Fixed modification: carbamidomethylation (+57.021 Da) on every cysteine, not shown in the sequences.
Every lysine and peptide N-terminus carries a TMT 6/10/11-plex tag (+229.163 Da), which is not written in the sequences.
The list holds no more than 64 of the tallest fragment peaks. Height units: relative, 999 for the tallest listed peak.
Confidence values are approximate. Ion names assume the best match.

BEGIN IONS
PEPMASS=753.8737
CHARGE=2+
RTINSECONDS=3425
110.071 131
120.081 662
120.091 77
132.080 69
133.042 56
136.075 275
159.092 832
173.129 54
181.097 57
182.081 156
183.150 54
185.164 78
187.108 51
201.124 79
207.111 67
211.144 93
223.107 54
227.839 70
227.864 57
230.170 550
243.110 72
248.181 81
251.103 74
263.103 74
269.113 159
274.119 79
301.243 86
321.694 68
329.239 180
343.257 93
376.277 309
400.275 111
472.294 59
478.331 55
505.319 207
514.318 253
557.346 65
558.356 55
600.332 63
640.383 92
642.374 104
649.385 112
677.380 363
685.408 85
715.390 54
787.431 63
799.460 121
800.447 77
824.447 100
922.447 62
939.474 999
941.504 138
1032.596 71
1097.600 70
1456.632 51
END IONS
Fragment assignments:
ion	m/z
imm(F)	120.081
imm(Y)	136.075
imm(W)	159.092
int(IS-CO)	173.129
y1	182.081
int(IS)	201.124
cleaved tag	230.170
y2-H2O	251.103
int(FD)	263.103
y2	269.113
a1	301.243
b1	329.239
b2	400.275
b3	514.318
a4	649.385
b4	677.380
b5	824.447
b6-NH3	922.447
b6	939.474
Peptide: VANYFDWISY
P(correct): 99%
Elemental formula: C71[13C]4H100N13[15N]O19; Share of listed intensity explained: 63%; Bonds covered: 8 of 9; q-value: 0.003; From protein: Complement factor I (CFI, P05156); Measured neutral mass: 1505.733 Da; Termini: one end was not made by the enzyme

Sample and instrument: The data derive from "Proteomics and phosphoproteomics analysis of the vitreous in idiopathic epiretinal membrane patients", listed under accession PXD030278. The sample derives from Homo sapiens. Digested with trypsin. The peptide ions were fragmented by HCD; the mass spectrometer was Orbitrap Exploris 480.